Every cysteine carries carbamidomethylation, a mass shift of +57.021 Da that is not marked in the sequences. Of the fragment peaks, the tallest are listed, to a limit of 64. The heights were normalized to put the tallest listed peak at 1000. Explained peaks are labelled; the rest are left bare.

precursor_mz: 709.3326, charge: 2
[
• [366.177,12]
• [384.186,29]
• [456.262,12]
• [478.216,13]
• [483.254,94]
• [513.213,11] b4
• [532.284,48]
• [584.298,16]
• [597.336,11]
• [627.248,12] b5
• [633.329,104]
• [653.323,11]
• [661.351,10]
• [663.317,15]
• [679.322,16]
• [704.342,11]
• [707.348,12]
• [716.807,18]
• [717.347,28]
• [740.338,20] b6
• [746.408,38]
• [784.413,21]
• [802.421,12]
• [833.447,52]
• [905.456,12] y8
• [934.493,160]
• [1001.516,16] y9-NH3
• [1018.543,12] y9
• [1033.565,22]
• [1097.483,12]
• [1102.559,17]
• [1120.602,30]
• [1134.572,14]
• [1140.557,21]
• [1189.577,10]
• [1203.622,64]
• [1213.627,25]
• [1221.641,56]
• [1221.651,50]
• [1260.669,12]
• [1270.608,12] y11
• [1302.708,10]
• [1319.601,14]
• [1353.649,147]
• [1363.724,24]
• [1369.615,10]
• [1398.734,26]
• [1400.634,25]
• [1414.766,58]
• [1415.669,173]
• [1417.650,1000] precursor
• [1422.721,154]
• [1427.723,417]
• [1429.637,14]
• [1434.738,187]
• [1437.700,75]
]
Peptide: M(ox)HDLNIAM(ox)DGLR
Reliability: favoured, 80%
Not ruled out: M(ox)HDLNLAM(ox)DGLR (outside chance, 10%)
The sequence fits with Ile and with Leu.

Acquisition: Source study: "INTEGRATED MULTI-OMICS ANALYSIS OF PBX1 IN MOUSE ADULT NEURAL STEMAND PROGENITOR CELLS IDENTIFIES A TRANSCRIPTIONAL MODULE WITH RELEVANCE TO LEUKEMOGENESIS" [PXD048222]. In terms of species, the sample is from Mus musculus. The proteins underwent trypsin digestion. The instrument was timsTOF Pro 2. Charge deconvolution was applied to those fragments whose charge was readable.